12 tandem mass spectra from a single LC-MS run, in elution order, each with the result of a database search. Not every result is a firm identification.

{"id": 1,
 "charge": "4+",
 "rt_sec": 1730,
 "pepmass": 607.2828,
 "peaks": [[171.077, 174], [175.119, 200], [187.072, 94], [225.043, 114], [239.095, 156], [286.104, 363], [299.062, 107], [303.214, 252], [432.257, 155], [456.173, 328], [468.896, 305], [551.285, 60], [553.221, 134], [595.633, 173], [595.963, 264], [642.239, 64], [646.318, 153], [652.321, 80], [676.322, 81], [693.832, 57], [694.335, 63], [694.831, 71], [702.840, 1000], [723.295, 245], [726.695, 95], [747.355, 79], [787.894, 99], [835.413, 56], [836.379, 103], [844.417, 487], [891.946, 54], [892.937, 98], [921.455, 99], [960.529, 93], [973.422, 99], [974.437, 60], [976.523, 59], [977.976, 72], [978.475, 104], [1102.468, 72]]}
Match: GEP(ox)GDP(ox)GPP(ox)GLP(ox)GTSVRDEDEKR
Reliability: medium
Also possible: nothing close
What each peak is: y12 2+ = 702.840; y15 2+ = 844.417; int P(ox)GD = 286.104; int P(ox)GDP(ox)G = 456.173; y12 3+ = 468.896; y16 3+ isotope = 595.963; y2 = 303.214; y1 = 175.119; int P(ox)G = 171.077; y16 3+ = 595.633; y3 = 432.257; y11 2+ = 646.318; y18 2+ isotope = 978.475; y17 2+ = 921.455; y14 2+ = 787.894; y16 2+ = 892.937; b2 = 187.072; y5 = 676.322; y18 3+ = 652.321; y21 3+ = 747.355; y18 2+ = 977.976; y12-H2O 2+ 2nd isotope = 694.831; b7 = 642.239; y12-H2O 2+ isotope = 694.335; int P(ox)GPP(ox)GL = 551.285; y12-H2O 2+ = 693.832; y15-H2O 2+ = 835.413

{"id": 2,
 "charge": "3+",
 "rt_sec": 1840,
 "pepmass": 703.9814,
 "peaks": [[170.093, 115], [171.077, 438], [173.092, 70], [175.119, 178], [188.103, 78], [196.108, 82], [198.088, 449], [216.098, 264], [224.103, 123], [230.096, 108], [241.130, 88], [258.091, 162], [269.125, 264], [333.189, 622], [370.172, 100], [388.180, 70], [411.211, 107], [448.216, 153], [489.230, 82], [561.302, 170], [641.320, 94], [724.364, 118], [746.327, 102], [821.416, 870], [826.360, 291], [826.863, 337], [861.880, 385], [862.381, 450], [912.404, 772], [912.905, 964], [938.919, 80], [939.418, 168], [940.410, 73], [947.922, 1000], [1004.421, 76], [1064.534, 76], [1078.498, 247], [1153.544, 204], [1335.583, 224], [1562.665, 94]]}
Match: (cam)-GTATAC(cam)RPC(cam)PC(cam)PYIDASR
Reliability: medium
Also possible: nothing close
What each peak is: y16 2+ = 947.922; y15 2+ isotope = 912.905; y7 = 821.416; y15 2+ = 912.404; y3 = 333.189; y14 2+ isotope = 862.381; b2-H2O = 198.088; y14 2+ = 861.880; y13 2+ isotope = 826.863; y13 2+ = 826.360; b2 = 216.098; b3-H2O = 269.125; y9 = 1078.498; y11 = 1335.583; y1 = 175.119; y5 = 561.302; y16-H2O 2+ isotope = 939.418; int PC(cam) = 258.091; y4 = 448.216; y6 = 724.364; int PC(cam)-CO = 230.096; y7 2+ = 411.211; b4-H2O = 370.172; y16-H2O 2+ = 938.919; a2 = 188.103; b4 = 388.180; int TA = 173.092

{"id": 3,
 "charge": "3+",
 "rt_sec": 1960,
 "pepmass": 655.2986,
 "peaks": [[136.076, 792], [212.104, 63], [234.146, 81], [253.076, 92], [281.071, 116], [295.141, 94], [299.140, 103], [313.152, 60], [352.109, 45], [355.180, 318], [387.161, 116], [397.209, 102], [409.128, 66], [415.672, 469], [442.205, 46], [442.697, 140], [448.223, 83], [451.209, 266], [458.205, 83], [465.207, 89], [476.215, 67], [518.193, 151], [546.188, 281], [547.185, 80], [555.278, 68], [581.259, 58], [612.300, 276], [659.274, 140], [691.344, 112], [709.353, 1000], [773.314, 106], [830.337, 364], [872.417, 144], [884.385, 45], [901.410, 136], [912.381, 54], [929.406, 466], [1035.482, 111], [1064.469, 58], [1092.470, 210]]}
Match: C(pyrocam)HAGHLNGVYYPGGTYSK
Reliability: medium
Also possible: nothing close
What each peak is: y7 = 709.353; imm(Y) = 136.076; b8 2+ = 415.672; b9 = 929.406; b8 = 830.337; y7 2+ = 355.180; b5 = 546.188; y6 = 612.300; b10 = 1092.470; a5 = 518.193; y8 = 872.417; b6 = 659.274; a9 = 901.410; b2 = 281.071; b7 2+ = 387.161; y7-H2O = 691.344; y9 = 1035.482; b7 = 773.314; y3 = 397.209; a2 = 253.076; b9 2+ = 465.207; y2 = 234.146; y5 = 555.278; int PGGTY = 476.215; b4 = 409.128; int PGG = 212.104; int PGGT = 313.152; a10 = 1064.469; b9-NH3 = 912.381; b3 = 352.109

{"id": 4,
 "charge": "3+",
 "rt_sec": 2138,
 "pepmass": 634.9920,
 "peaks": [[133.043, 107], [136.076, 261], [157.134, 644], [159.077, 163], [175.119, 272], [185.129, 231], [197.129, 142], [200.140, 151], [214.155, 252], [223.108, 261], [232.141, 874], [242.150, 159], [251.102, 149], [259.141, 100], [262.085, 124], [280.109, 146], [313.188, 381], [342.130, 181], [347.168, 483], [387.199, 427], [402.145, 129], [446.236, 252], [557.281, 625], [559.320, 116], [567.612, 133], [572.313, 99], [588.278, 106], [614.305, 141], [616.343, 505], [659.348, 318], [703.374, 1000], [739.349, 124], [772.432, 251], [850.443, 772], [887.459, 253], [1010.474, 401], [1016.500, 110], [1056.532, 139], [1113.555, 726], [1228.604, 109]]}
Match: AIQISYNPEDLSK(cam)PDR
Reliability: medium
Also possible: nothing close
What each peak is: y9 = 1113.555; a2 = 157.134; y9 2+ = 557.281; y3 = 387.199; b3 = 313.188; y5 = 659.348; y1 = 175.119; int SY-CO = 223.108; imm(Y) = 136.076; b8 = 887.459; int IQ-CO = 214.155; y6 = 772.432; b2 = 185.129; int PED = 342.130; int IQ = 242.150; int SY = 251.102; y10 2+ = 614.305; y12 2+ = 739.349; b9 = 1016.500; y4 = 572.313

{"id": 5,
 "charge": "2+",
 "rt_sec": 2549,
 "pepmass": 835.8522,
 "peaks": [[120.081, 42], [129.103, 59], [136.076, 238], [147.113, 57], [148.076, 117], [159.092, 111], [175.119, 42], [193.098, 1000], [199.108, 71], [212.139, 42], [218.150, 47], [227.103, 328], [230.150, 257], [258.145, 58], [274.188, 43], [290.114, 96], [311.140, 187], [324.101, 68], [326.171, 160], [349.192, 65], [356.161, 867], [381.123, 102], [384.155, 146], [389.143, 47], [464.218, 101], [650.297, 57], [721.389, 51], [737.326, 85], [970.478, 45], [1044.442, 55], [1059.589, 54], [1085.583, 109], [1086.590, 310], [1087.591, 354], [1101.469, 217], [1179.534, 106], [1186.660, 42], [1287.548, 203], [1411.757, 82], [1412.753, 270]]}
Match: (cam)-YYWGGSYSWDMAK
Reliability: medium
Also possible: nothing close
What each peak is: a1 = 193.098; a2 = 356.161; imm(Y) = 136.076; y10 = 1101.469; y11 = 1287.548; b2 = 384.155; imm(W) = 159.092; y4 = 464.218; y6 = 737.326; y3 = 349.192; y1-H2O = 129.103; y5 = 650.297; y1 = 147.113; y9 = 1044.442; y2 = 218.150; int SWD = 389.143

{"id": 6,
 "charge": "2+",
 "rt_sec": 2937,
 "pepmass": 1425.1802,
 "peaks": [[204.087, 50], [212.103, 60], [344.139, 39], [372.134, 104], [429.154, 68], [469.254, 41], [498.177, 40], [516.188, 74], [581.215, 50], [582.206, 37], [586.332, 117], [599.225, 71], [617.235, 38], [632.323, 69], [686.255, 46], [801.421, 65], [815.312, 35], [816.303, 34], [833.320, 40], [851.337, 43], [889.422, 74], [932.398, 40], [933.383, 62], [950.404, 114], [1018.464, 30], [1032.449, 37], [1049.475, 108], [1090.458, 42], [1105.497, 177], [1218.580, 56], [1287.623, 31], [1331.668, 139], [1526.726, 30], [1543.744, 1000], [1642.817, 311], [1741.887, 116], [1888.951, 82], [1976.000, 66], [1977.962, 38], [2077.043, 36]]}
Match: (cam)-VTPNC(cam)GSTSFVVPDLISEQEYFFR
Reliability: medium
Also possible: nothing close
What each peak is: y12 = 1543.744; y13 = 1642.817; y8 = 1105.497; y10 = 1331.668; y14 = 1741.887; int PNC(cam) = 372.134; y15 = 1888.951; y6 = 889.422; int PNC(cam)GS = 516.188; y4 = 632.323; int PNC(cam)G = 429.154; y16 = 1976.000; int PN = 212.103; y9 = 1218.580; b10-H2O = 1090.458; y3 = 469.254; int PNC(cam)GST = 617.235; y17 = 2077.043; y7 = 1018.464; y12-NH3 = 1526.726

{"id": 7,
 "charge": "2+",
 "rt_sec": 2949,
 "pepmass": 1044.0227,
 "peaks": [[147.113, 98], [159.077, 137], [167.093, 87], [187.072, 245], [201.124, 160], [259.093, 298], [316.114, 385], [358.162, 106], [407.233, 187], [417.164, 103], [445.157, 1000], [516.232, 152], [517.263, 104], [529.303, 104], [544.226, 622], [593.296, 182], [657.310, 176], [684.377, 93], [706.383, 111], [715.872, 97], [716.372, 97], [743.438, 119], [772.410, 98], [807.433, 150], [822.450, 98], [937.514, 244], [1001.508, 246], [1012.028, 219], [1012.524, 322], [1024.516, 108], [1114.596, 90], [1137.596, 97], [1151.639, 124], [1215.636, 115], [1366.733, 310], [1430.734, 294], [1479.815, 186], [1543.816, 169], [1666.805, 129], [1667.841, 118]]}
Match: DAEEVISQTIH(cam)TIADM(ox)IK
Reliability: fairly high
Also possible: nothing close
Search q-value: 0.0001
What each peak is: b4 = 445.157; b5 = 544.226; b3 = 316.114; precursor-CH4SO 2+ isotope = 1012.524; y12-CH4SO = 1366.733; int EE = 259.093; y12 = 1430.734; y8 = 1001.508; b2 = 187.072; y8-CH4SO = 937.514; precursor-CH4SO 2+ = 1012.028; y3 = 407.233; y13-CH4SO = 1479.815; y5 = 593.296; b6 = 657.310; y13 = 1543.816; int IS = 201.124; a5 = 516.232; y7 = 807.433; a2 = 159.077; y10-CH4SO = 1151.639; y10 = 1215.636; y6 = 706.383; int EEV = 358.162; a4 = 417.164; y13 2+ = 772.410; y1 = 147.113; y12 2+ isotope = 716.372; y12 2+ = 715.872; y9 = 1114.596

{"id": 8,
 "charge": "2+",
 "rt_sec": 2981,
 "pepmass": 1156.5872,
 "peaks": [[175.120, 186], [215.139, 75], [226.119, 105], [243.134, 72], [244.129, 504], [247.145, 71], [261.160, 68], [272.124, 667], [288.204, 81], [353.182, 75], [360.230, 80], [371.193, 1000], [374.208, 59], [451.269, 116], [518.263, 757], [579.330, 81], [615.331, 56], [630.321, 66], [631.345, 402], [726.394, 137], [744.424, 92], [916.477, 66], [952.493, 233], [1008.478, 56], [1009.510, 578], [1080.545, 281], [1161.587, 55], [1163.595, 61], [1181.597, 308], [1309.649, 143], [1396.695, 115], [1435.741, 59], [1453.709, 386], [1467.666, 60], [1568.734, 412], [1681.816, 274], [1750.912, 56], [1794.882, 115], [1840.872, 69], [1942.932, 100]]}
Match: (cam)-DVVFLIDGSQTAGPEFQYIR
Reliability: medium
Also possible: nothing close
What each peak is: b3 = 371.193; b4 = 518.263; b2 = 272.124; y8 = 1009.510; a2 = 244.129; y14 = 1568.734; b5 = 631.345; y13 = 1453.709; y10 = 1181.597; y9 = 1080.545; y15 = 1681.816; y7 = 952.493; y1 = 175.120; y11 = 1309.649; y5 = 726.394; y3 = 451.269; y16 = 1794.882; y12 = 1396.695; int AGP = 226.119; b6 = 744.424; y2 = 288.204; y4 = 579.330; int VFL = 360.230; b3-H2O = 353.182; int VF = 247.145; int FL = 261.160; b8 = 916.477; y10-H2O = 1163.595

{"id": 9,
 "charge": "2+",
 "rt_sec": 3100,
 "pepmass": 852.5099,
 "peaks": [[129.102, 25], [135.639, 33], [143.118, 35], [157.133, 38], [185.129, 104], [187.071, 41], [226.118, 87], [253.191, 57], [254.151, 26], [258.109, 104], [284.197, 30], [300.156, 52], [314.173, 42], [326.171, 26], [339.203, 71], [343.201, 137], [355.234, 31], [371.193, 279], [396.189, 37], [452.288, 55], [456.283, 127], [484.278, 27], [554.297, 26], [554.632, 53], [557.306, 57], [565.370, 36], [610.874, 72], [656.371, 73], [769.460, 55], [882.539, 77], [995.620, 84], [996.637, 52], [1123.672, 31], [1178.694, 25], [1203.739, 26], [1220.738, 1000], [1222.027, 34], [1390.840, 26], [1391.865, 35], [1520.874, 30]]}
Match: IAEGIPQLLIVLTAD(-h2o)R
Reliability: medium
Also possible: IAEGIPQLLIVLT(-h2o)ADR, very low
What each peak is (best match): y11 = 1220.738; b4 = 371.193; a4 = 343.201; a5 = 456.283; b2 = 185.129; int AEG = 258.109; int PQ = 226.118; y9 = 995.620; y8 = 882.539; y6 = 656.371; y11 2+ = 610.874; int IPQ = 339.203; y5 = 557.306; y7 = 769.460; int IPQL = 452.288; int EGI = 300.156; b3 = 314.173; int EG = 187.071; a2 = 157.133; int PQLLI = 565.370; y10 = 1123.672; int QLL = 355.234; b5 = 484.278; y13 = 1390.840

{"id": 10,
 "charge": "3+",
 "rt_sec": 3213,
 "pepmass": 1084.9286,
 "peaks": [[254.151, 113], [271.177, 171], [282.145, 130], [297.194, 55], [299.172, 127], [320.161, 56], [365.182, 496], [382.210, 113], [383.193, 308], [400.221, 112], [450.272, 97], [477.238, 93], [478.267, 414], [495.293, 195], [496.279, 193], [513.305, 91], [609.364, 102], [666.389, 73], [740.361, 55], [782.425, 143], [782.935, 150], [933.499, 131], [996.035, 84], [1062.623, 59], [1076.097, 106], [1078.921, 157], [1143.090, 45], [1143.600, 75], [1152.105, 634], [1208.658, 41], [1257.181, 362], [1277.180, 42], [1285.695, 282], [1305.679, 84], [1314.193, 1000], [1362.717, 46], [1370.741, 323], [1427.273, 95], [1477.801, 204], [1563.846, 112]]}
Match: none found

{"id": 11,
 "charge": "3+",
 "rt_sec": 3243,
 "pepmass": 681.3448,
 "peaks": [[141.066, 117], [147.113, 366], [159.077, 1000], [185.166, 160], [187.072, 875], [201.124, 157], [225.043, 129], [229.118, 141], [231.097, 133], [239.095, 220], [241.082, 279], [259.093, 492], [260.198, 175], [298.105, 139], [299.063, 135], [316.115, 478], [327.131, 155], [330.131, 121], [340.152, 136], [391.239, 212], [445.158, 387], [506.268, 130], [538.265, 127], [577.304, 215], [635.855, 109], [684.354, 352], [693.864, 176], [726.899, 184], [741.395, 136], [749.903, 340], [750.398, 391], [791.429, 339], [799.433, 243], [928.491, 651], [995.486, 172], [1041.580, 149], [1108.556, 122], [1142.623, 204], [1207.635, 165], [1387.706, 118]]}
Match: DAEEVIS(fo)QTIHTIADMIK
Reliability: fairly high
Also possible: nothing close
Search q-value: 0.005
What each peak is: a2 = 159.077; b2 = 187.072; y8 = 928.491; int EE = 259.093; b3 = 316.115; y13 2+ isotope = 750.398; b4 = 445.158; y1 = 147.113; y12-H2O 2+ = 684.354; y13 2+ = 749.903; y7 = 791.429; int EE-H2O = 241.082; y14 2+ = 799.433; y5 = 577.304; y3 = 391.239; y10 = 1142.623; y2 = 260.198; int EV-CO = 201.124; y9 = 1041.580; int EV = 229.118; b3-H2O = 298.105; y13-NH3 2+ = 741.395; int EE-CO = 231.097; y4 = 506.268; int AEE = 330.131

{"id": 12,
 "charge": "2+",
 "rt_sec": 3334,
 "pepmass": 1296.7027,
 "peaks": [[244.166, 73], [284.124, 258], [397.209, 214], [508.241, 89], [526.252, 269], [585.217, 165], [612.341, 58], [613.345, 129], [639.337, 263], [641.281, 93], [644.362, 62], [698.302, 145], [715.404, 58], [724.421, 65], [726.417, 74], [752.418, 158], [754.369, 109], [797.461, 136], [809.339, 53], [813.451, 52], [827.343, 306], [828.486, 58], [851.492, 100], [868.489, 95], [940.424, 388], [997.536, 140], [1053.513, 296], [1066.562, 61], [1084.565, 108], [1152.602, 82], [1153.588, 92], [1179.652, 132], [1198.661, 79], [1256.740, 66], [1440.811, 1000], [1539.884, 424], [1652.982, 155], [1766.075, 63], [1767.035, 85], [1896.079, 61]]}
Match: N(deam)ADPGELELIVPSPAFILAAESLPK
Reliability: fairly high
Also possible: nothing close
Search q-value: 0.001
What each peak is: y14 = 1440.811; y15 = 1539.884; b9 = 940.424; b8 = 827.343; b10 = 1053.513; int PGELE = 526.252; int PGELEL = 639.337; int ADP = 284.124; int PGEL = 397.209; b6 = 585.217; y16 = 1652.982; b7 = 698.302; y2 = 244.166; y12 = 1256.740; y17 = 1766.075; y6 = 644.362; y8 = 828.486; y7 = 715.404; b8-H2O = 809.339

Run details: Organism(s): Sus scrofa domesticus. Porcine hearts decellularized and processed to ECM hydrogel; bottom-up proteomics digestion; LC-MS/MS on Q Exactive HF. Conditions of this sample: material: decellularized heart extracellular matrix hydrogel. The peptides come from proteins digested with trypsin. The fragmentation method was HCD, and the measurements were made on Q Exactive HF.